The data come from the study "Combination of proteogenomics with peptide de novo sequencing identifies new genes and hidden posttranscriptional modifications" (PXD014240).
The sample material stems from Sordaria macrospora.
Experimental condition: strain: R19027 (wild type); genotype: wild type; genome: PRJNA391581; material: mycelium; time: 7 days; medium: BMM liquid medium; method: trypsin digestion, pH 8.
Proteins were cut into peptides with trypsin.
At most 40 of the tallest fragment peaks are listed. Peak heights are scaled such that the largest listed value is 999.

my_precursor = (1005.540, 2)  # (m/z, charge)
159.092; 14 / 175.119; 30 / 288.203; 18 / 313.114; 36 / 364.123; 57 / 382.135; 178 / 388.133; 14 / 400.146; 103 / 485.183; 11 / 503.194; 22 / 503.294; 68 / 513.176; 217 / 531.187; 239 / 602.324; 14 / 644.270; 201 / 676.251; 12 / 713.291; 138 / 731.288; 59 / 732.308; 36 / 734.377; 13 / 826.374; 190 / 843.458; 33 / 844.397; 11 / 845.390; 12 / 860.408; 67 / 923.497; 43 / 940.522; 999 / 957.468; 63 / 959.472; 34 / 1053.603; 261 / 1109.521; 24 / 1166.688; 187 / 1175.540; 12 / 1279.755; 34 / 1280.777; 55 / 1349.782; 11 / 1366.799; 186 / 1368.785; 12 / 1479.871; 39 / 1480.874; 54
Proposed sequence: GN[Ammonia-loss]GTSMISLIIPPKDQISR (0.70)
Observed mass: 2009.065 Da
Peak labels: 175.119 y_1 | 313.114 b_4 | 382.135 b_5-H2O | 400.146 b_5 | 503.194 a_6 | 503.294 y_4 | 513.176 b_6-H2O | 531.187 b_6 | 644.270 b_7 | 713.291 b_8-H2O | 826.374 b_9-H2O | 843.458 y_7 | 844.397 b_9 | 923.497 y_8-NH3 | 940.522 y_8 | 957.468 b_10 | 1053.603 y_9 | 1166.688 y_10 | 1279.755 y_11 | 1349.782 y_12-NH3 | 1366.799 y_12 | 1479.871 y_13 | 1480.874 y_13 iso1